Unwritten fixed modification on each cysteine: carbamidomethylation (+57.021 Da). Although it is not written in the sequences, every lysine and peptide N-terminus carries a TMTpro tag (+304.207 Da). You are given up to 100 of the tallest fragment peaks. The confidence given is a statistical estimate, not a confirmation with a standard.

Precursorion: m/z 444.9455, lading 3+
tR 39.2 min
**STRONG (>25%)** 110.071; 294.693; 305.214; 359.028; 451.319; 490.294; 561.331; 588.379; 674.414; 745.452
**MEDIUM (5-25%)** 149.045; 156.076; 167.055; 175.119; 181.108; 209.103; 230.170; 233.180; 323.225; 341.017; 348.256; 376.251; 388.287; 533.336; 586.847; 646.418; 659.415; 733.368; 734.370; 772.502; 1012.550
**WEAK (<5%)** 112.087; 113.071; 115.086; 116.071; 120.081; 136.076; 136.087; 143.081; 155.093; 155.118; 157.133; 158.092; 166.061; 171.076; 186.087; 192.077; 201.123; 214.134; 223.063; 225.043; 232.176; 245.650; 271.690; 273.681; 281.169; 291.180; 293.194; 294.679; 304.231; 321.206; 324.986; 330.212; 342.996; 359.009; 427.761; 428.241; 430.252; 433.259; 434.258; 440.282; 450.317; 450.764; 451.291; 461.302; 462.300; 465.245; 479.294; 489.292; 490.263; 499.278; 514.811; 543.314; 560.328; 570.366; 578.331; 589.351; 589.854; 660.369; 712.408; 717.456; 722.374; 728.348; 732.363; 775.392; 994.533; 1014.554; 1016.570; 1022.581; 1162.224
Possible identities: {"ANALAHK": "99%"}
PTMs: only the fixed ones
Molecular formula: C47[13C]14H103N13[15N]4O15
Calculated mass: 1331.8171 Da
Error: -1.8 ppm
Backbone bonds with an ion: 6 of 6
Measured neutral mass: 1331.815 Da
Fragment matches:
110.071 → Imm-H
158.092 → NA-CO internal
181.108 → AH-CO internal
186.087 → NA internal
209.103 → AH internal
294.693 → y2 2+
305.214 → whole tag
330.212 → y3 2+
348.256 → a1
376.251 → b1
451.319 → y1
462.300 → a2
479.294 → y6 2+
490.294 → b2
533.336 → a3
561.331 → b3
570.366 → y2-H2O
588.379 → y2
646.418 → a4
659.415 → y3
674.414 → b4
717.456 → a5
745.452 → b5
772.502 → y4

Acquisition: The sample was prepared from Homo sapiens. Proteolysis was carried out with trypsin. Fragmentation by HCD; spectra measured on Orbitrap Exploris 480.